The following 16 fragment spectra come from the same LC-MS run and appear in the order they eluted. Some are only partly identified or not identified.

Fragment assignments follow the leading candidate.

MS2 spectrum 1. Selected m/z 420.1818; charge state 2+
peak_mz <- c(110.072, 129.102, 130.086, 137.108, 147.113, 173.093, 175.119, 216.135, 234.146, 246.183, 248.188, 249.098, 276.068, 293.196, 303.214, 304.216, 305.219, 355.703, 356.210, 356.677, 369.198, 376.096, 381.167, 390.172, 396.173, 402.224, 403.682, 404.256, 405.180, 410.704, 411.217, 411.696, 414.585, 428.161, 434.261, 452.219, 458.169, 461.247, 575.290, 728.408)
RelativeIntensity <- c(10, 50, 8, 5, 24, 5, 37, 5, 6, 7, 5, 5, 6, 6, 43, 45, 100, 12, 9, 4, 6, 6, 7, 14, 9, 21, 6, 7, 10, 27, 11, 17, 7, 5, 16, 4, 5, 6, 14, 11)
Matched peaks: none
Hits: none found

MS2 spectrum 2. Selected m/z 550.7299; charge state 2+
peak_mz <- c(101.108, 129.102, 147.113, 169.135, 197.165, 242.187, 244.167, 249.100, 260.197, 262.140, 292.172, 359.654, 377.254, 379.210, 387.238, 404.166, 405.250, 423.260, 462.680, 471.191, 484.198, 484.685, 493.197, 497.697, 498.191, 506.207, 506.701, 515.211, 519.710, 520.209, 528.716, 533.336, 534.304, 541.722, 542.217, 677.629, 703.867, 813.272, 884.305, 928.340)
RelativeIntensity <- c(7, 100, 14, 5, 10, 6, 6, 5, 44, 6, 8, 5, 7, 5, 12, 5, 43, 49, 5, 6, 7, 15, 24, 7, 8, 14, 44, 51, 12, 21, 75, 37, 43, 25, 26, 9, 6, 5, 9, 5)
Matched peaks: none
Hits: not identified

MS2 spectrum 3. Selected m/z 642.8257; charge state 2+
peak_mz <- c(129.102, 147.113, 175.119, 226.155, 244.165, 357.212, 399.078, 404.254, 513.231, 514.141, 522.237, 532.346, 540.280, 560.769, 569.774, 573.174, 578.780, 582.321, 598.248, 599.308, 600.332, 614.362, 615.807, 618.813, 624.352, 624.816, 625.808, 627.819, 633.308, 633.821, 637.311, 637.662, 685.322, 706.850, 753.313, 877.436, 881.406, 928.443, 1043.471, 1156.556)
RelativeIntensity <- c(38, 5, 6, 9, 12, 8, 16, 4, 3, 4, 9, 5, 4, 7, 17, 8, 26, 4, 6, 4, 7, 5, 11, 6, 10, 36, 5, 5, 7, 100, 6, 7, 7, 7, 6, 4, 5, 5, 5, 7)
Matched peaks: none
Hits: unknown

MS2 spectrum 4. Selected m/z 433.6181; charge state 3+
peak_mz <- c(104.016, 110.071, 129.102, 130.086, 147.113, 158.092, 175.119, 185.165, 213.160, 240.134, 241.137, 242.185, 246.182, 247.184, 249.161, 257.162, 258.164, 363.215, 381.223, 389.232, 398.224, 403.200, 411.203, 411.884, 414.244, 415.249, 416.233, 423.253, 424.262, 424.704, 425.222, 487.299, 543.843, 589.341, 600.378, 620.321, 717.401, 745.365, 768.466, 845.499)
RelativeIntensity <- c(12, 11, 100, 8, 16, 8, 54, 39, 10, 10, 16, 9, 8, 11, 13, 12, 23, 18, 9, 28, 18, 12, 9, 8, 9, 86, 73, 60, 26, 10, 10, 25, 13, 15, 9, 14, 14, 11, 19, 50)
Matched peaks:
y1 +R 175.119
y6^2 389.232
y9^2 +PLV 543.843
y10^2 +I 600.378
b2 +VI 213.160
y1-NH3 158.092
a2 185.165
Hits: {"VIPLVLRYVAR": 0.55}

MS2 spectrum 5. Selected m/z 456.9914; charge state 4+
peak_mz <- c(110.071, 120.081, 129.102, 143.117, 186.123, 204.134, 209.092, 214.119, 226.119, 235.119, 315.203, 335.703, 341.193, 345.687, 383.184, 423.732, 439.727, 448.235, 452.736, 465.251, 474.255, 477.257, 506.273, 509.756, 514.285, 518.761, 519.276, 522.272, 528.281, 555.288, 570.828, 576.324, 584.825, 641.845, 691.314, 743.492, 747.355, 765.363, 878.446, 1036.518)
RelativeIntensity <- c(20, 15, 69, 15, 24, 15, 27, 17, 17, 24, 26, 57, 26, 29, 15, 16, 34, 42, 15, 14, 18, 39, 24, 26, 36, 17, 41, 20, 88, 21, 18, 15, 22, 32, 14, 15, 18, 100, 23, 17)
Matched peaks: none
Hits: unidentified

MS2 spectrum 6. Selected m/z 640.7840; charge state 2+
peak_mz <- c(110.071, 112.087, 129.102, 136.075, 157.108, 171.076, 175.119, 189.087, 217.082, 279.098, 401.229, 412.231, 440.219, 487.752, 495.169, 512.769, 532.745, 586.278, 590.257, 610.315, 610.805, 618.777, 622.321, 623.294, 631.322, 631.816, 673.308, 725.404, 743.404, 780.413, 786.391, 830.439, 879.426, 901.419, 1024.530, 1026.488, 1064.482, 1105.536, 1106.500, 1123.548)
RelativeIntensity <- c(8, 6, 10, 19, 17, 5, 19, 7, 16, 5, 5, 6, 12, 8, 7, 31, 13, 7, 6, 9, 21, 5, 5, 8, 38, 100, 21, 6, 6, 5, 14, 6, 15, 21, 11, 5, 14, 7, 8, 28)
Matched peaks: none
Hits: no confident match
Seems to contain ions of: RPFPPGQHGMR/2 at m/z 640.33, with y1 175.119, b3 401.229, b7 780.413, y8 879.426, y9 1026.488, b10 1105.536, y10 1123.548

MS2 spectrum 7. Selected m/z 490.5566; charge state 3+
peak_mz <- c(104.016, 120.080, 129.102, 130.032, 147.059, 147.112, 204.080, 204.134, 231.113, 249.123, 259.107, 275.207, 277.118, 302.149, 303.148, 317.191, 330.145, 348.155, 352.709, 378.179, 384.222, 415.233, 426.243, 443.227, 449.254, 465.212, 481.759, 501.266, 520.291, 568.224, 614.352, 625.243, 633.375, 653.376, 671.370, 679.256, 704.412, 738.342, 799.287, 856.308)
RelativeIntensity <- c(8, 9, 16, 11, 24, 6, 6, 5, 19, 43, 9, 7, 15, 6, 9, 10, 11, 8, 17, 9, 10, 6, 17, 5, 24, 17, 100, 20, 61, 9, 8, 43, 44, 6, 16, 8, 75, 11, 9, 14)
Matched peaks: none
Hits: no reliable match

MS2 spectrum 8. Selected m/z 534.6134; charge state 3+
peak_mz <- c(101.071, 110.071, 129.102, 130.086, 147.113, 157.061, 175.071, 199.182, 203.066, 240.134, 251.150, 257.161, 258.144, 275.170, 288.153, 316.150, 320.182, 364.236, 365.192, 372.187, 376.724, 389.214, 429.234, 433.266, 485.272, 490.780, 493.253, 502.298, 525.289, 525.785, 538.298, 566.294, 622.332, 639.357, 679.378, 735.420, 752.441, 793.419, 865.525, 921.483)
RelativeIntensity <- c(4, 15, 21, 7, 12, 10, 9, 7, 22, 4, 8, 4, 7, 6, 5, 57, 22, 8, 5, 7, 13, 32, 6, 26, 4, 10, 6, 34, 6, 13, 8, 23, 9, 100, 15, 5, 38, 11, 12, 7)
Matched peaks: none
Hits: no confident match
Seems to contain ions of: SDLIHINQK/2 at m/z 534.30, with y1 147.113, b2 203.066, y2 275.170, b3 316.150, y3 389.214, b4 429.234, y4 502.298, b5 566.294, y5 639.357, b6 679.378, y6 752.441, b7 793.419, y7 865.525, b8 921.483

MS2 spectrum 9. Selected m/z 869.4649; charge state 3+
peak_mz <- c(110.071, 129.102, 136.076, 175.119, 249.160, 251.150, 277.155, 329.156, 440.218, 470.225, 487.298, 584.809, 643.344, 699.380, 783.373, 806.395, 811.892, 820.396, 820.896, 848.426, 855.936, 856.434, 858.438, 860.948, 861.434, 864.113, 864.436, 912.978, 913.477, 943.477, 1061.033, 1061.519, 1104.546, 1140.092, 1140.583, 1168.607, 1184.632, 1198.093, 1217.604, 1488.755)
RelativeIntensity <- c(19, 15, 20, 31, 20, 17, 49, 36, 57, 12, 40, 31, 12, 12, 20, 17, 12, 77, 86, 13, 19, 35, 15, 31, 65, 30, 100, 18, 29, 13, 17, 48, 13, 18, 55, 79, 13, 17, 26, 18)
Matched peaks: none
Hits: no reliable match

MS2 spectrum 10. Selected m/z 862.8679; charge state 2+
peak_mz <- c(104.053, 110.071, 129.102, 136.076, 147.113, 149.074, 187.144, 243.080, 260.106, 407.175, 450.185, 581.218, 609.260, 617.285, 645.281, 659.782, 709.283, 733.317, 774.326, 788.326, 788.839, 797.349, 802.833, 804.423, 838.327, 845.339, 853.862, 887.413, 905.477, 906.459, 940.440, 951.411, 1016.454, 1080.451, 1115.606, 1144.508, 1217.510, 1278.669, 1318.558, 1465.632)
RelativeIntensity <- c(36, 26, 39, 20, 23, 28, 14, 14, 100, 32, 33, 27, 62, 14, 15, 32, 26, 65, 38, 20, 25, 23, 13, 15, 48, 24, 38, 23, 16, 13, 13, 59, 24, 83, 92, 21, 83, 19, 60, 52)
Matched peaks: none
Hits: not identified

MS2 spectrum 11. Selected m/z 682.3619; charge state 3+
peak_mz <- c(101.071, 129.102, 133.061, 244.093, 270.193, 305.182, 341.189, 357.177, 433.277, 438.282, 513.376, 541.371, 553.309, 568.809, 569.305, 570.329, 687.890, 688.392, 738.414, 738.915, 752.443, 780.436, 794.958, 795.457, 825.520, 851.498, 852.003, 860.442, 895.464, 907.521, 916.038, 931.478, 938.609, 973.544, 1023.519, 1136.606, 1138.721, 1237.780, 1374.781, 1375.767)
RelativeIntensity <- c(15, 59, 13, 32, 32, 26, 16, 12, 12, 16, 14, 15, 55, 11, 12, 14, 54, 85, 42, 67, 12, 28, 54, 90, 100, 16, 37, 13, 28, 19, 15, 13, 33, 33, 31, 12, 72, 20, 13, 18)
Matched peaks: none
Hits: no confident match
Seems to contain ions of: RIPADQVDQLLTPIFDREAIKSAK/4 at m/z 681.88, with b2 270.193, y3 305.182, y4 433.277, b4 438.282, b5 553.309, b7 780.436, b8 895.464, b9 1023.519, b10 1136.606, y12 1374.781

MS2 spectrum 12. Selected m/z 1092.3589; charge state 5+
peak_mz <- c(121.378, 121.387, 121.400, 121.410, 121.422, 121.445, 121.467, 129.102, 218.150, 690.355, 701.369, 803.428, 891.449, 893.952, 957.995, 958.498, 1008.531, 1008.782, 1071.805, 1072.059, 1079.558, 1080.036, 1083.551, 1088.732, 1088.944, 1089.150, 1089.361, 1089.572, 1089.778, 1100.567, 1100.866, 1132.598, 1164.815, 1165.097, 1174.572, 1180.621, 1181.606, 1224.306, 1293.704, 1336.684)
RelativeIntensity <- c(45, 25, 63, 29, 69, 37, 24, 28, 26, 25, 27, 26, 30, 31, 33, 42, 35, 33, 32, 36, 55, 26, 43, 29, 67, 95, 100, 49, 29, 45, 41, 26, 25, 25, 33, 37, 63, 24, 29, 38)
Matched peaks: none
Hits: unknown

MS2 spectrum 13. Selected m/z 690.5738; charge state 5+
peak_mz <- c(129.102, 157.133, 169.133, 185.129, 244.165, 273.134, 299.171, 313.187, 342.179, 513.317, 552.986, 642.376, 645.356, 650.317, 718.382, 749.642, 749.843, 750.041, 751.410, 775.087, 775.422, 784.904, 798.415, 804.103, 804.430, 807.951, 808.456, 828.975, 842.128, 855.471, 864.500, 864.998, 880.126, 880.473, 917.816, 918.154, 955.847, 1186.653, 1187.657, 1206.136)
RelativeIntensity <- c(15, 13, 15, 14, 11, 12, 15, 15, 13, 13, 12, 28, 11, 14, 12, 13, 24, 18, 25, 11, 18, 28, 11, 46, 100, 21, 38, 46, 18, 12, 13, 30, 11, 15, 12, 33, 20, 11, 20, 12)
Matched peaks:
y21^3 775.422
y22^2 +S 1206.136
y22^3 804.430
y23^3 +I 842.128
y24^3 +N 880.126
y25^3 +N 918.154
y26^3 +I 955.847
b2 +IA 185.129
b3 +N 299.171
y14-NH3^2 798.415
a2 157.133
int. INN 342.179
Hits: {"IANWVINNISAVLNEKGMRPSECPVKPEAIR": 0.40}

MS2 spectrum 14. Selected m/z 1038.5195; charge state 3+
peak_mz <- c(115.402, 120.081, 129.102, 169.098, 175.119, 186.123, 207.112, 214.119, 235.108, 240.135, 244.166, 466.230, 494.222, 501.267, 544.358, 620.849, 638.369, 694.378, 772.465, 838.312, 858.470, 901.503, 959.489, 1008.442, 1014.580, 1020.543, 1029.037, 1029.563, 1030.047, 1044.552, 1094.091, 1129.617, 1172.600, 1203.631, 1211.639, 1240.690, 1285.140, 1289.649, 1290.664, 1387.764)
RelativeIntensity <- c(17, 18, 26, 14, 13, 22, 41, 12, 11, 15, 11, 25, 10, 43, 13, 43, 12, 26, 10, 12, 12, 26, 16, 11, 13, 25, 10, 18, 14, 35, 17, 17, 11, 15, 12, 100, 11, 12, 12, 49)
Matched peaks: none
Hits: no reliable match

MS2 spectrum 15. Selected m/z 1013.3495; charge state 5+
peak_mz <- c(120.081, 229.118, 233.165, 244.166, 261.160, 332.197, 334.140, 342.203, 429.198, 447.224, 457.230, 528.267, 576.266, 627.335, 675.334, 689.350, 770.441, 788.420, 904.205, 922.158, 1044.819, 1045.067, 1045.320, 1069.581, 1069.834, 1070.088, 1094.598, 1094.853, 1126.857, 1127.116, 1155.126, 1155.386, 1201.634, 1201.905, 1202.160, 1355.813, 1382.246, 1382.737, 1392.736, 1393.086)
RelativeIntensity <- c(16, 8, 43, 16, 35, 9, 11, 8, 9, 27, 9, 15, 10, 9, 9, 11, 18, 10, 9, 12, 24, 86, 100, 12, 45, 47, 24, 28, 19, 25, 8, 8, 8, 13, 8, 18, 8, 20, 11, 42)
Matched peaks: none
Hits: no confident match

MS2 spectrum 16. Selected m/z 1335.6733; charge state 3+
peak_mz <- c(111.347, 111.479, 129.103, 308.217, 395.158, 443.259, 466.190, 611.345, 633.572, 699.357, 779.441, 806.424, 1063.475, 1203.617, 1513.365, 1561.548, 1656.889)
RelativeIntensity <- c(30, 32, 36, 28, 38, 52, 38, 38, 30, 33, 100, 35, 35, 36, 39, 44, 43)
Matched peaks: none
Hits: none found

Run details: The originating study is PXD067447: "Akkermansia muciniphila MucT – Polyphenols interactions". The sample derives from Akkermansia muciniphila ATCC BAA-835. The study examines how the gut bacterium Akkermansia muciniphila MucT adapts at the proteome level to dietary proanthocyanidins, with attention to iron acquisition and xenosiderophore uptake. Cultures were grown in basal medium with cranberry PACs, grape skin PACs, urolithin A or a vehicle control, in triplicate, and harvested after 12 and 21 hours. Recorded for this sample: strain: MucT (ATCC BAA-835); material: cells; medium: basal medium; treatment: vehicle control; time: 12 h. Digestion of the proteins employed trypsin. Acquisition details: instrument Orbitrap Exploris 480, fragmentation HCD.